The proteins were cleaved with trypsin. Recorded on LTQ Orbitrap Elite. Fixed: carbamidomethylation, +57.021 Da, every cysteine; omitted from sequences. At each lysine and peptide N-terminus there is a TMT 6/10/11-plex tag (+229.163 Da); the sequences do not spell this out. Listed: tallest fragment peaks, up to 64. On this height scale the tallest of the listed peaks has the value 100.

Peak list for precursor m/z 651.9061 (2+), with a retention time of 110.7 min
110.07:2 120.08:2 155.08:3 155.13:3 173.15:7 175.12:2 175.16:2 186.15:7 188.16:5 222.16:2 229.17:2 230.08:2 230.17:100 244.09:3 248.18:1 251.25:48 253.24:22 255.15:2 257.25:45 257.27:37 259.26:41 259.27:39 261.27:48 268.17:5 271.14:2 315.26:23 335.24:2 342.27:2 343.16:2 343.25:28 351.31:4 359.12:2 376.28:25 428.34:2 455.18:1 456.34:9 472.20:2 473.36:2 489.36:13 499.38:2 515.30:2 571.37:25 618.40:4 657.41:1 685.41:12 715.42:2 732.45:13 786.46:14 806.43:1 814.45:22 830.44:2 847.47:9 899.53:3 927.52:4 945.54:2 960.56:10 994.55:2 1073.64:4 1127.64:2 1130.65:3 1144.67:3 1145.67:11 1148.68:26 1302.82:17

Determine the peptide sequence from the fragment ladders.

For the precursor at m/z 651.9061 in charge state 2+, the neutral mass is 1301.798 Da.

y-ion ladder, read starting at the C-terminus, from H2O plus a proton (19.018):
y1 376.28: +357.26 = K(+229.16)
y2 489.36: +113.08 = L/I
y3 618.40: +129.04 = E
y4 732.45: +114.05 = N
y5 847.47: +115.02 = D
y6 960.56: +113.09 = L/I
What remains between the final y ion and the whole peptide (MH+)? 342.24 = L/I with the terminal +229.16

b series from the N-terminal end, starting value H+ (1.007):
b1 343.25: +342.24 = L/I with the terminal +229.16
b2 456.34: +113.09 = L/I
b3 571.37: +115.03 = D
b4 685.41: +114.04 = N
b5 814.45: +129.04 = E
The whole peptide (MH+ - H2O) lies 470.34 above the last b ion, matching a gap that fits K(+229.16) + L/I (order open)

Peptide matched to the spectrum: LLDNEIK, computed mass 1301.796 Da. The mass differences alone cannot distinguish L from I.

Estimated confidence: very high, 99%
Ions assigned:
| m/z | ion |
|---|---|
| 376.28 | y1 |
| 489.36 | y2 |
| 618.40 | y3 |
| 732.45 | y4 |
| 847.47 | y5 |
| 960.56 | y6 |
| 343.25 | b1 |
| 456.34 | b2 |
| 571.37 | b3 |
| 685.41 | b4 |
| 814.45 | b5 |
| 715.42 | y4-NH3 |
| 830.44 | y5-NH3 |
| 315.26 | a1 |
| 428.34 | a2 |
| 657.41 | a4 |
| 786.46 | a5 |
| 343.16 | internal LDN |
| 359.12 | internal DNE |
| 472.20 | internal LDNE |
| 230.17 | tag ion |